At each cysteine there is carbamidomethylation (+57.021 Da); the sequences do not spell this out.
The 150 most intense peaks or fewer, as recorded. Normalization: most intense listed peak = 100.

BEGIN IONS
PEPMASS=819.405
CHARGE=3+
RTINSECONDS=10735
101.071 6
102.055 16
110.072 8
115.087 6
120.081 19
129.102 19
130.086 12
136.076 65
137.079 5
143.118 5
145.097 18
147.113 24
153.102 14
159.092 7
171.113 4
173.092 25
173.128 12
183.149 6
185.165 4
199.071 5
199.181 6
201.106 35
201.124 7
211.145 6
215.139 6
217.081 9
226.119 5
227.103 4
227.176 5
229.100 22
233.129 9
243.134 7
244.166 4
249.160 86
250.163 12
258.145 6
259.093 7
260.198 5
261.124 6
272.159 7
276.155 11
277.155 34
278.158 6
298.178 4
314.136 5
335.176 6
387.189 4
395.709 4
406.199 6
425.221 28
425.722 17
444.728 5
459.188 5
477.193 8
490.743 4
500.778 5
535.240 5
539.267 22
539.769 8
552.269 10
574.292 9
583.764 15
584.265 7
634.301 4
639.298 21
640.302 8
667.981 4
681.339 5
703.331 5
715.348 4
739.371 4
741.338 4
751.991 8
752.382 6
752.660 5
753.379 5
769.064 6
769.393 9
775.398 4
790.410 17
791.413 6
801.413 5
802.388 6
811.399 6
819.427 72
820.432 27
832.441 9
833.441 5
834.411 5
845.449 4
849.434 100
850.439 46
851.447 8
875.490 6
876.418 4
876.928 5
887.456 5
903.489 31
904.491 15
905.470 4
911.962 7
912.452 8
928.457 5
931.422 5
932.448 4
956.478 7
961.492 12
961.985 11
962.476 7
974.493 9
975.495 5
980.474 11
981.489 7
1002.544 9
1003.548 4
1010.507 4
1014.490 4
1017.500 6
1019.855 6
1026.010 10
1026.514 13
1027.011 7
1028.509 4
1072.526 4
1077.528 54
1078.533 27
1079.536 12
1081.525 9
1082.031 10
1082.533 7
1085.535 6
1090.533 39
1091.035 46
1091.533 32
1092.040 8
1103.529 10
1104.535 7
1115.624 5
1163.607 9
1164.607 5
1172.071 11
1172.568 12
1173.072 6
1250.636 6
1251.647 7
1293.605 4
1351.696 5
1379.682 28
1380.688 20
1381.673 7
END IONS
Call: LYEEVRIPYSEPMPLSFEEK [99%]
Modified residues: none
Explained intensity: 70%
Backbone bonds with an ion: 18 of 19
Protein: Activating signal cointegrator 1 complex subunit 3 (ASCC3, Q8N3C0)
Organism: Homo sapiens
Observed mass: 2455.193 Da
Residues the ladder does not order: F17-E18
Fragment assignments: Imm-E 102.055; Imm-F 120.081; y1-H2O+ 129.102; y1-NH3+ 130.086; Imm-Y 136.076; Imm-Y isotope 137.079; y1+ 147.113; int. LS-CO 173.128; int. IP-CO 183.149; int. SE-H2O 199.071; int. PM-CO 201.106; int. LS 201.124; int. IP 211.145; int. SE 217.081; int. EP 227.103; int. PM 229.100; int. PY-CO 233.129; a2+ 249.160; a2+ isotope 250.163; y2-H2O+ 258.145; int. EE 259.093; int. PY 261.124; y2+ 276.155; b2+ 277.155; b2+ isotope 278.158; int. PLS 298.178; int. SEP 314.136; y3-H2O+ 387.189; b6++ 395.709; b3+ 406.199; y7++ 425.221; y7++ isotope 425.722; y8++ 490.743; b8++ 500.778; b4+ 535.240; y9++ 539.267; y9++ isotope 539.769; y4+ 552.269; b5+ 634.301; y5+ 639.298; y5+ isotope 640.302; b11-H2O++ 681.339; int. PLSFEE 703.331; y6+ 752.382; y6+ isotope 753.379; b6+ 790.410; b6+ isotope 791.413; y7+ 849.434; y7+ isotope 850.439; y7+ 2nd isotope 851.447; b7+ 903.489; b7+ isotope 904.491; y15++ 911.962; y16++ 961.492; y8+ 980.474; b17-H2O++ 1017.500; y17++ 1026.010; y17++ isotope 1026.514; y17++ 2nd isotope 1027.011; y9+ 1077.528; y9+ isotope 1078.533; y9+ 2nd isotope 1079.536; y18-H2O++ 1081.525; y18-H2O++ isotope 1082.031; y18-H2O++ 2nd isotope 1082.533; y18++ 1090.533; y18++ isotope 1091.035; y18++ 2nd isotope 1091.533; y18++ 3rd isotope 1092.040; b9+ 1163.607; b9+ isotope 1164.607; y19++ 1172.071; y19++ isotope 1172.568; y19++ 2nd isotope 1173.072; b10+ 1250.636; b10+ isotope 1251.647; y11+ 1293.605; a11+ 1351.696; b11+ 1379.682; b11+ isotope 1380.688

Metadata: Taxonomy: Homo sapiens. Experimental condition: material: colorectal tissue, microdissected cells (FFPE); clinical group: adenoma. Digestion was done with trypsin. Frag. method: HCD.